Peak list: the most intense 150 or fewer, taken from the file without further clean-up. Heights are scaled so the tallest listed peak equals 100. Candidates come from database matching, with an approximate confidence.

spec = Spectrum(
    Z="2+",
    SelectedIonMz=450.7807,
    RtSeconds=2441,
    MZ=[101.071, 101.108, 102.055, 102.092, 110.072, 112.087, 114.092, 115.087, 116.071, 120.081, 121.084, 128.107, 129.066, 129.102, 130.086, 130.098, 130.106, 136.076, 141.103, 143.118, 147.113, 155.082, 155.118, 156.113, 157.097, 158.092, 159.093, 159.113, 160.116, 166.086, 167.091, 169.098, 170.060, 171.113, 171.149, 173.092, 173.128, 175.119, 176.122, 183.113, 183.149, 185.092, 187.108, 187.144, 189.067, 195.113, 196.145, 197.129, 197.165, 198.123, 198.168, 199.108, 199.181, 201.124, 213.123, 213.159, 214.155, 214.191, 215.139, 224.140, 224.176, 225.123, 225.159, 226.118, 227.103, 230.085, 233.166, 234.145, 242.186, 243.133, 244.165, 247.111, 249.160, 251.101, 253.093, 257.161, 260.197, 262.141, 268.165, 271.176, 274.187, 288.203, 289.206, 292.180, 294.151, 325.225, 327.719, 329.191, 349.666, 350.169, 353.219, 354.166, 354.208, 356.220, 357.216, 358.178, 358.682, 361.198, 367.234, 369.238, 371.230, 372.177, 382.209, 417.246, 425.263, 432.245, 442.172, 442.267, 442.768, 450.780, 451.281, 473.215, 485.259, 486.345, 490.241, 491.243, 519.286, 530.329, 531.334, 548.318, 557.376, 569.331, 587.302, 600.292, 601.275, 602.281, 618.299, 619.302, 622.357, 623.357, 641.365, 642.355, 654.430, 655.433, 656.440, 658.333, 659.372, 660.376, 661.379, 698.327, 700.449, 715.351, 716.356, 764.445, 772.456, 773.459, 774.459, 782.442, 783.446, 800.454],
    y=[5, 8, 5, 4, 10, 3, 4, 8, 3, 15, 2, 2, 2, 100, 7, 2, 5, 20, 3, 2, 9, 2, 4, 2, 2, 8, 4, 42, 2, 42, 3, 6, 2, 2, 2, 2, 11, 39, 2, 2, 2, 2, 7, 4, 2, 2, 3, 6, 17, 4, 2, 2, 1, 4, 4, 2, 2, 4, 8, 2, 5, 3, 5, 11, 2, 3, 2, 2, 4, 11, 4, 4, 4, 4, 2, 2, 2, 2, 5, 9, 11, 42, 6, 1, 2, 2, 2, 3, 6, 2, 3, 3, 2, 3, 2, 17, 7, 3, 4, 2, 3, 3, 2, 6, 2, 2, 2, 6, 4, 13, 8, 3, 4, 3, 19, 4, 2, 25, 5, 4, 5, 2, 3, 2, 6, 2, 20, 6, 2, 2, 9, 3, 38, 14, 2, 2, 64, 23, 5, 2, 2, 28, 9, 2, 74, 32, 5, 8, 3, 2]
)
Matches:
#1 KLEIELR - 0.70
#2 KLELEIR - 0.25
Leucine and isoleucine cannot be told apart here.
Labelled peaks, taking the likeliest candidate: 101.108 -> a1 | 102.055 -> immonium E | 112.087 -> immonium R-NH3 | 158.092 -> y1-NH3 | 175.119 -> y1 | 176.122 -> y1 iso1 | 214.191 -> a2 | 224.176 -> b2-H2O | 225.159 -> b2-NH3 | 234.145 -> b4-NH3++ | 242.186 -> b2 | 271.176 -> y2-NH3 | 288.203 -> y2 | 289.206 -> y2 iso1 | 353.219 -> b3-H2O | 354.166 -> internal EIE-H2O | 356.220 -> internal LEI | 371.230 -> b3 | 372.177 -> internal EIE | 417.246 -> y3 | 442.267 -> p-NH3++ | 442.768 -> p-NH3++ iso1 | 450.780 -> p++ | 451.281 -> p++ iso1 | 485.259 -> internal LEIE | 530.329 -> y4 | 531.334 -> y4 iso1 | 641.365 -> y5-H2O | 659.372 -> y5 | 660.376 -> y5 iso1 | 661.379 -> y5 iso2 | 772.456 -> y6 | 773.459 -> y6 iso1 | 774.459 -> y6 iso2

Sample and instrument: Sample from Drosophila melanogaster. Digestion: trypsin. Tandem mass spectra were obtained on Q Exactive by means of HCD fragmentation.